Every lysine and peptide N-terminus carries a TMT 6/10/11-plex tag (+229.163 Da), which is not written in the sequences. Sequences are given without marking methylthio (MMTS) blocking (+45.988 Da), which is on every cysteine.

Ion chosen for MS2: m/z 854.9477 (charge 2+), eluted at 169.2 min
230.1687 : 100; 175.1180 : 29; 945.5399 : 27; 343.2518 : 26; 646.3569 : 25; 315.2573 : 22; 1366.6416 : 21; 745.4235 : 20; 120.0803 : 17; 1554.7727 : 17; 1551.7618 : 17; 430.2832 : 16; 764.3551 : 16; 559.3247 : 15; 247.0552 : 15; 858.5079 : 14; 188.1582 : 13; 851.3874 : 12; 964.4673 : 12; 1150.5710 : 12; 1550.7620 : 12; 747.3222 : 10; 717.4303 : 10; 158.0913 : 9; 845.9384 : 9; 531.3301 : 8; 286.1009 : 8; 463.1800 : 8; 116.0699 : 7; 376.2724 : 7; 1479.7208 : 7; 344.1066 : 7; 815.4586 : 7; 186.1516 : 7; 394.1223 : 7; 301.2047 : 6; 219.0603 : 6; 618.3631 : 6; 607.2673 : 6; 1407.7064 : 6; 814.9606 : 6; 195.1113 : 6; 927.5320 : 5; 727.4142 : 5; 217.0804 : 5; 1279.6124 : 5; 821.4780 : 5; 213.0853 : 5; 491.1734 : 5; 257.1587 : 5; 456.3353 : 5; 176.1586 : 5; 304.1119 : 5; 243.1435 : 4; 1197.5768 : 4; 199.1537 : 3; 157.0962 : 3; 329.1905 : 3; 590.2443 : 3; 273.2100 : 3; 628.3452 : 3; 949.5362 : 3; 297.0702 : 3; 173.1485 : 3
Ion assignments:
230.1687 whole tag
175.1180 y1+
945.5399 b7+
343.2518 b1+
646.3569 b4+
315.2573 a1+
1366.6416 y12+
745.4235 b5+
120.0803 imm(F)
430.2832 b2+
764.3551 y6+
559.3247 b3+
247.0552 PC internal
858.5079 b6+
851.3874 y7+
964.4673 y8+
1150.5710 y10+
747.3222 y6-NH3+
717.4303 a5+
158.0913 y1-NH3+
845.9384 p-H2O++
531.3301 a3+
286.1009 SES-H2O internal
344.1066 PPC internal
394.1223 PCF internal
219.0603 PC-CO internal
618.3631 a4+
195.1113 PP internal
927.5320 b7-H2O+
727.4142 b5-H2O+
217.0804 SE internal
1279.6124 y11+
491.1734 PPCF internal
257.1587 y2-NH3+
304.1119 SES internal
590.2443 PPCFV internal
628.3452 b4-H2O+
297.0702 CF internal
Putative IDs:
- LSESVLSPPCFVR: 0.99
PTMs: only the fixed ones
Monoisotopic mass: 1707.8891 Da
Precursor mass error: -4.8 ppm
Bonds covered: 8 of 12
Measured neutral mass: 1707.881 Da

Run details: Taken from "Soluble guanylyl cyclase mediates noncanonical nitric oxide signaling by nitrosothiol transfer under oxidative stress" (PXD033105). Species listed for the study: Mus musculus and Rattus norvegicus. Protease for the digest: trypsin. The mass spectrometer was Q Exactive HF.